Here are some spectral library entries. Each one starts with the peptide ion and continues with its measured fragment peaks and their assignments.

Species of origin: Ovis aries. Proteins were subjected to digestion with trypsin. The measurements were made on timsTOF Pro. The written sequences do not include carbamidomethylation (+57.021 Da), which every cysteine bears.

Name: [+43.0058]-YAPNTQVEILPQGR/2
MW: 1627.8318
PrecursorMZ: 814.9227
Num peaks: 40
313.149 9 internal PNT
322.156 5
327.090 5
423.200 9
441.213 27 internal PNTQ
442.221 6
451.226 5
457.252 100 y4
512.244 11
522.269 6
523.250 12
528.259 7
539.753 8
540.282 7 internal PNTQV
553.307 5 y5-NH3
567.298 6
567.473 5
570.338 47 y5
595.293 5
612.318 7
652.323 12
658.843 10
667.371 22 y12-H2O^2+
667.861 22 y12-NH3^2+
668.346 6
669.324 6 internal PNTQVE
676.373 74 y12^2+
683.421 15 y6
703.391 5
711.898 17 y13^2+
782.404 8
795.460 5
812.465 22 y7
817.391 9 b7
911.537 24 y8
912.527 8
949.512 5
1039.593 12 y9
1078.496 5
1351.760 8
Conf.: 85%

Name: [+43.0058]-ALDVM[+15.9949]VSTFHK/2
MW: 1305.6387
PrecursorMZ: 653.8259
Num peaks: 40
228.138 17 b2
300.156 40
313.204 14
343.160 89 b3
344.438 14
350.698 19 y6-H2O^2+
400.236 15
410.120 19
414.240 31
426.214 18
431.245 21 y3
433.572 17
442.231 24 b4
482.750 53 y8^2+
491.231 18
500.246 14
532.289 25 y4
540.268 38 y9^2+
540.760 14
546.259 31
565.320 19
569.838 28
582.256 19
596.816 18 y10^2+
601.308 25 y5-H2O
602.300 15 y5-NH3
619.322 100 y5
632.827 18
633.323 19
655.863 14
656.380 17
715.399 17
718.392 70 y6
801.425 73 y7-CH4SO
865.420 65 y7
964.498 17 y8
965.496 25
966.484 17
1015.517 14
1079.521 41 y9
Conf.: 85%